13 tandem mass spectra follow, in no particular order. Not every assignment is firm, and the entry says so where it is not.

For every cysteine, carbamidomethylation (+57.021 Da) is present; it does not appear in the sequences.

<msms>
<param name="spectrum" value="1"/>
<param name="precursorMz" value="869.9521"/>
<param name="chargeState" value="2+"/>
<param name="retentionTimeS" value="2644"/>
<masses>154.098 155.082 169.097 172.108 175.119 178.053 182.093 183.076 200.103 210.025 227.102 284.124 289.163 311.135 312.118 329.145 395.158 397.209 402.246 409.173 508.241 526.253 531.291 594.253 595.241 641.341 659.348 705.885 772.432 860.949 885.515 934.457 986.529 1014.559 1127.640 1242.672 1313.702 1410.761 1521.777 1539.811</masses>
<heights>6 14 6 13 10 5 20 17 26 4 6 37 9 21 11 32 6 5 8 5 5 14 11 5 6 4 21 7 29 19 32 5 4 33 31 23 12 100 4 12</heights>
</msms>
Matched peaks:
175.12  y1
289.16  y2
402.25  y3
531.29  y4
659.35  y5
772.43  y6
885.52  y7
1014.56  y8
1127.64  y9
1242.67  y10
1313.70  y11
1410.76  y12
705.89  y12(2+)
1539.81  y13
200.10  b2
329.15  b3
641.34  y5-H2O
182.09  b2-H2O
183.08  b2-NH3
311.14  b3-H2O
312.12  b3-NH3
409.17  b4-NH3
594.25  b6-H2O
595.24  b6-NH3
172.11  a2
860.95  p-H2O(2+)
169.10  int. PA
227.10  int. EP
284.12  int. PAD
397.21  int. PADL
526.25  int. PADLE
First choice: QAEPADLELLQELNR (very strong)
Modifications: none
Observed mass: 1737.890 Da
Cleavage: one end was not made by the enzyme

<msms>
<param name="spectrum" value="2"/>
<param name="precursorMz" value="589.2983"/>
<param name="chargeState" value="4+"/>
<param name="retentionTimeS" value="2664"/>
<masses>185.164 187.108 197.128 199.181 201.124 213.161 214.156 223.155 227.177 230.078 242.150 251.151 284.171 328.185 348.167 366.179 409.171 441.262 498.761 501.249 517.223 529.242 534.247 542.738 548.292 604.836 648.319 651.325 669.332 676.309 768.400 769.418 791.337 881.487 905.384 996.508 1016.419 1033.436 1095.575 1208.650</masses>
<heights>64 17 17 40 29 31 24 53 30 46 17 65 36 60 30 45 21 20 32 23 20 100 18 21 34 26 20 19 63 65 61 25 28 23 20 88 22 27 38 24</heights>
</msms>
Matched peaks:
284.17  y2
669.33  y5
768.40  y6
881.49  y7
996.51  y8
498.76  y8(2+)
1095.58  y9
548.29  y9(2+)
1208.65  y10
604.84  y10(2+)
441.26  y11(3+)
251.15  b2
366.18  b3
529.24  b4
676.31  b5
791.34  b6
905.38  b7
1033.44  b8
517.22  b8(2+)
651.33  y5-H2O
348.17  b3-H2O
1016.42  b8-NH3
223.16  a2
501.25  a4
648.32  a5
185.16  int. IV-CO
199.18  int. II-CO
213.16  int. IV
214.16  int. QI-CO
227.18  int. II
230.08  int. N[Deamidated]N
242.15  int. QI
328.19  int. IVD
First choice: HIDYFN[Deamidated]NQIIVDLVEQQHK (strong)
Modifications: deamidation on N6
Observed mass: 2353.164 Da

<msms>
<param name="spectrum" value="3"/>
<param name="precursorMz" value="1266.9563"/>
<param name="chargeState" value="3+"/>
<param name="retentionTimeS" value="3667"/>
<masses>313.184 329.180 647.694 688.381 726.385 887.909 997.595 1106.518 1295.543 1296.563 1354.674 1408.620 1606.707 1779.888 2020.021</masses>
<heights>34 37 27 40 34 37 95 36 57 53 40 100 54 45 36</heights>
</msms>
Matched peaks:
688.38  y6
997.60  y9
1779.89  y15
1295.54  b10
1408.62  b11
329.18  y3-H2O
887.91  b14-H2O(2+)
726.39  int. PWTLID
First choice: LEQEEYMKEDIPWTLIDFYDNQPVIDLIEAK picked at isotope +1 (weak)
Observed mass: 3797.847 Da (M+1 peak)

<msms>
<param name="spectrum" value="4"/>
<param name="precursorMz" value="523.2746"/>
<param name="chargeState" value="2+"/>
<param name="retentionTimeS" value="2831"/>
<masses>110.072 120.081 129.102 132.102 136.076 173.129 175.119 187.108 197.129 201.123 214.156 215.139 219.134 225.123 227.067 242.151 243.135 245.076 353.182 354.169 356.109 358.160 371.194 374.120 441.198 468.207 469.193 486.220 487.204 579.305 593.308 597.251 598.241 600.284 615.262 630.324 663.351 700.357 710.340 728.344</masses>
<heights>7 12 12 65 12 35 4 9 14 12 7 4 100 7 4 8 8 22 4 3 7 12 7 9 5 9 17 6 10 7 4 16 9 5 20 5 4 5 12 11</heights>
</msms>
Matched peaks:
132.10  y1
219.13  y2
242.15  b2
371.19  b3
486.22  b4
615.26  b5
728.34  b6
201.12  y2-H2O
225.12  b2-NH3
353.18  b3-H2O
354.17  b3-NH3
468.21  b4-H2O
469.19  b4-NH3
597.25  b5-H2O
598.24  b5-NH3
710.34  b6-H2O
214.16  a2
187.11  int. VS
215.14  int. LE-CO
227.07  int. ED-H2O
243.14  int. LE
245.08  int. ED
356.11  int. EDE-H2O
358.16  int. LED
374.12  int. EDE
487.20  int. LEDE
First choice: QLEDELVSL (very strong)
Modifications: none
Observed mass: 1044.535 Da
Cleavage: one end was not made by the enzyme

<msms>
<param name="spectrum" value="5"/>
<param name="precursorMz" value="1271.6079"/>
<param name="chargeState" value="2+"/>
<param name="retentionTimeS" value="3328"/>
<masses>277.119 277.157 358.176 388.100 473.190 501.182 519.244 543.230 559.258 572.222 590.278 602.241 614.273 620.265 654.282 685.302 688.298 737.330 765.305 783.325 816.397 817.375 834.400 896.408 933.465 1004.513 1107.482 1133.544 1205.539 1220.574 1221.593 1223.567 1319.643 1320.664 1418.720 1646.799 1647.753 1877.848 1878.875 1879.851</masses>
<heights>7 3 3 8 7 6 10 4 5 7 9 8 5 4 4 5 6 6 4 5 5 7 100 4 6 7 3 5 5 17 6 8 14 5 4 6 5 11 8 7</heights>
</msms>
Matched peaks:
519.24  y4
590.28  y5
834.40  y7
933.47  y8
1004.51  y9
1133.54  y10
1220.57  y11
1319.64  y12
1418.72  y13
1646.80  y15
277.12  b2
620.27  b5
783.33  b6
896.41  b7
1223.57  b10
816.40  y7-H2O
817.38  y7-NH3
358.18  b3-H2O
602.24  b5-H2O
765.31  b6-H2O
1107.48  b9-NH3
1205.54  b10-H2O
277.16  int. YL
688.30  int. PFANEE
First choice: EFVEDYLNNVVSEAVPFANEEK (very strong)
Modifications: none
Observed mass: 2541.201 Da
Cleavage: one end was not made by the enzyme

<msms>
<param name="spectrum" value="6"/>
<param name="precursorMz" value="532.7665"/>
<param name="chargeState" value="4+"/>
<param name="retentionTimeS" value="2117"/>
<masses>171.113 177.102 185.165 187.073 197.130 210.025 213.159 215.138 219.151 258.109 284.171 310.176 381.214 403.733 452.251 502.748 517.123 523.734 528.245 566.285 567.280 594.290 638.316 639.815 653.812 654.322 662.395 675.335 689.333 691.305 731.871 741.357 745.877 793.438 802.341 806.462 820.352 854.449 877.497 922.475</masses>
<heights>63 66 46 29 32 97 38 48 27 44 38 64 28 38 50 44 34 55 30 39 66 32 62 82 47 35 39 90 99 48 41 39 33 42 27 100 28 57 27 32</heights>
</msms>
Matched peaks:
310.18  y2
381.21  y3
452.25  y4
567.28  y5
638.32  y6
523.73  b8(2+)
653.81  b10(2+)
689.33  b11(2+)
745.88  b12(2+)
215.14  a2
258.11  int. ADA
First choice: ELYERPPHLFAIADAAYK, carrying an aluminium ion in place of three protons (+23.958 Da) at an undetermined site (weak)
Observed mass: 2127.037 Da

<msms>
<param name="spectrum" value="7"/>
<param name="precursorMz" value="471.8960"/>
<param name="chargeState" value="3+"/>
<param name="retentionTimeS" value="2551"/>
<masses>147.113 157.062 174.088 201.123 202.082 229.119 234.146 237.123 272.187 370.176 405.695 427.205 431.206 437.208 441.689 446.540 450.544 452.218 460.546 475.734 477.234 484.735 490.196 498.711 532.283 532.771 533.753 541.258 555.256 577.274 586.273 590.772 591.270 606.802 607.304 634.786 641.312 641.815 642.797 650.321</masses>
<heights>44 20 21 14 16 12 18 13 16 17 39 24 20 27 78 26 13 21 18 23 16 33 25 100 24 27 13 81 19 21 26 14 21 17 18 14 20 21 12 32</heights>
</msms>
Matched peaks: no assignments
First choice: unknown
Observed mass: 1412.666 Da

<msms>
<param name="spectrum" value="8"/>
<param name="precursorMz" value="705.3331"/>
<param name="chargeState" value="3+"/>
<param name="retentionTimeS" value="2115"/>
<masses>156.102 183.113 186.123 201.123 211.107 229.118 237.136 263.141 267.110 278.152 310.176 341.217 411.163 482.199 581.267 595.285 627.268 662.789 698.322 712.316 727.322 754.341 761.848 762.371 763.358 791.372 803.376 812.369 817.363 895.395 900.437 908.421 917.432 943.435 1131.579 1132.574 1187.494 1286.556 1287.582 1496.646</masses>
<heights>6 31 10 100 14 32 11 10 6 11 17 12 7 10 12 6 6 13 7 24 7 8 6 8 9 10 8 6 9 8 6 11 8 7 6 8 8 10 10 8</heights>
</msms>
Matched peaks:
263.14  y2
943.44  y17(2+)
229.12  b2
1287.58  y11-H2O
211.11  b2-H2O
310.18  b3-H2O
791.37  b8-H2O
1496.65  b14-H2O
817.36  b15-H2O(2+)
917.43  b17-H2O(2+)
201.12  a2
237.14  int. HV
267.11  int. HE
411.16  int. GSHE
First choice: EVVAGSHELGQDYEHVTML (weak)
Observed mass: 2112.977 Da

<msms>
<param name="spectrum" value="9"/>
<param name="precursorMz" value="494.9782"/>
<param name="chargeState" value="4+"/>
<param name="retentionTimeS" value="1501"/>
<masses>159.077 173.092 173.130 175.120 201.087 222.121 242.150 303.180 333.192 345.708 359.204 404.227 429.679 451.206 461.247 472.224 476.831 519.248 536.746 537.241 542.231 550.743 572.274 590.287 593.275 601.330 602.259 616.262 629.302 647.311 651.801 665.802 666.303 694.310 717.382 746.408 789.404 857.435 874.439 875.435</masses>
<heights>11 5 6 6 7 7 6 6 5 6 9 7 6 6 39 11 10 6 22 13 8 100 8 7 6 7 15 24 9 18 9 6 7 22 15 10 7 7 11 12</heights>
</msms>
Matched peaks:
303.18  y2
404.23  y3
461.25  y4
590.29  y5
647.31  y6
593.28  y15(3+)
550.74  b9(2+)
616.26  b10(2+)
665.80  b11(2+)
694.31  b12(2+)
222.12  y4-H2O(2+)
572.27  y5-H2O
629.30  y6-H2O
542.23  b9-NH3(2+)
159.08  int. GT
242.15  int. QL
666.30  b11(2+) iso1
First choice: AQLQQHNLEMVGEGTRQ with a calcium ion in place of two protons (+37.947 Da); the site is not settled (strong)
Observed mass: 1975.884 Da

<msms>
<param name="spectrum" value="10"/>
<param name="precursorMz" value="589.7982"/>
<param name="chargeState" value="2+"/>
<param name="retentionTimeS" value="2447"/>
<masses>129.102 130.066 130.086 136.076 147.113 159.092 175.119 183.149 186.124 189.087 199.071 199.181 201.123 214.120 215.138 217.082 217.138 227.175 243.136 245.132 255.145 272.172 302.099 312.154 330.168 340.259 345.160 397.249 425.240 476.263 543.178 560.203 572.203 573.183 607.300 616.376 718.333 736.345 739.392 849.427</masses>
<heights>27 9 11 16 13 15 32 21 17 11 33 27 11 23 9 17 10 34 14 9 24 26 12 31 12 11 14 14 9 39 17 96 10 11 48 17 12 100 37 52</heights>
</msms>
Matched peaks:
175.12  y1
272.17  y2
476.26  y4
607.30  y5
736.35  y6
849.43  y7
217.08  b2
330.17  b3
255.15  y2-NH3
718.33  y6-H2O
199.07  b2-H2O
312.15  b3-H2O
425.24  b4-H2O
189.09  a2
199.18  int. LI-CO
201.12  int. SL
215.14  int. IE-CO
227.18  int. LI
243.14  int. IE
First choice: ESLIEMGFPR (very strong)
Modifications: none
Observed mass: 1177.582 Da
Cleavage: one end was not made by the enzyme

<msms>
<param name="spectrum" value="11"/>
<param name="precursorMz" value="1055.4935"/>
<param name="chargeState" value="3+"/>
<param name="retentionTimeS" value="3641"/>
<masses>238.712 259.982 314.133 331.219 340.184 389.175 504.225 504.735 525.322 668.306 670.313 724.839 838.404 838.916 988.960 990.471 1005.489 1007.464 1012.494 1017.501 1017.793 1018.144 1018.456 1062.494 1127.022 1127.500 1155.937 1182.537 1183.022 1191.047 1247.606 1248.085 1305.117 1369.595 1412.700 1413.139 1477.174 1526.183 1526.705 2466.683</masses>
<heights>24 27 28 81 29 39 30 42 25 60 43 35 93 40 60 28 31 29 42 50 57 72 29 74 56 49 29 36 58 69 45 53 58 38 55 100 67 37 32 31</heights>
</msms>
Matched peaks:
331.22  y2
389.18  y6(2+)
1007.46  y8
504.23  y8(2+)
668.31  y12(2+)
724.84  y13(2+)
838.40  y15(2+)
988.96  y17(2+)
1062.49  y18(2+)
1127.02  y19(2+)
1191.05  y20(2+)
1247.61  y21(2+)
1305.12  y22(2+)
1369.60  y23(2+)
1413.14  y24(2+)
1526.18  y26(2+)
1017.79  y26(3+)
340.18  b3
1182.54  y20-NH3(2+)
314.13  int. PES
First choice: LPESEN[Deamidated]LQEFWDNLIGGVDMVTDDDRR (weak); alternatively LPESENLQEFWDNLIGGVDMVTDDDRR picked at isotope +1 (very weak)
Observed mass: 3163.459 Da

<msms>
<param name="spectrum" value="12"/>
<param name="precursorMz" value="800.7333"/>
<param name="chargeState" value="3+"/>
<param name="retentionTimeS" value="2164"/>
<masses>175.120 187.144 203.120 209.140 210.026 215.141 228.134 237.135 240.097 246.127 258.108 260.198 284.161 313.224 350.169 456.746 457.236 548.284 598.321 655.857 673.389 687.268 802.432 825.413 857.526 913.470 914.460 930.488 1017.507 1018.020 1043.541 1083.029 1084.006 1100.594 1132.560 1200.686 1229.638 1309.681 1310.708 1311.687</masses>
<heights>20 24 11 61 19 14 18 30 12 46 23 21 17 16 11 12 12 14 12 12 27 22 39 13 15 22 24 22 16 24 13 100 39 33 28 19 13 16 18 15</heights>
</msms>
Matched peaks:
260.20  y2
187.14  y3(2+)
673.39  y6
802.43  y7
930.49  y8
1100.59  y10
1229.64  y11
228.13  b3
598.32  b6
914.46  b10
913.47  y8-NH3
456.75  y8-H2O(2+)
457.24  y8-NH3(2+)
825.41  b9-H2O
First choice: VAGIQEGTSAEQEGLQEGDQILK (strong)
Modifications: none
Observed mass: 2399.178 Da
Cleavage: one end was not made by the enzyme

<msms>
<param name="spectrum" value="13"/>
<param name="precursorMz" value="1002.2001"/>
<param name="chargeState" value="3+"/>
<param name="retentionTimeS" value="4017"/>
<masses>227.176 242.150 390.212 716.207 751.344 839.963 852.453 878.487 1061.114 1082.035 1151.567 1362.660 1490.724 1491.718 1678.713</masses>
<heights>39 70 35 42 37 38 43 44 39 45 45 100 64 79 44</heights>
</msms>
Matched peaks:
1151.57  y9
1362.66  y11
1490.72  y13
242.15  b2
1491.72  y13 iso1
First choice: IQAIELFMLLDLLGAPNPTFYSHFPR picked at isotope +1 (weak)
Observed mass: 3003.578 Da (M+1 peak)

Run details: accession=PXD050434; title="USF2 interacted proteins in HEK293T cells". The biological source of the sample is Homo sapiens. The sample: strain: HEK293T; material: cells; genotype: overexpression of GFP-USF2; treatment: GFP-Trap pull-down (bait GFP-USF2); extract: GFP-Trap eluate. Proteins were proteolysed with trypsin. Precursors were fragmented using HCD; instrument: Orbitrap Exploris 240.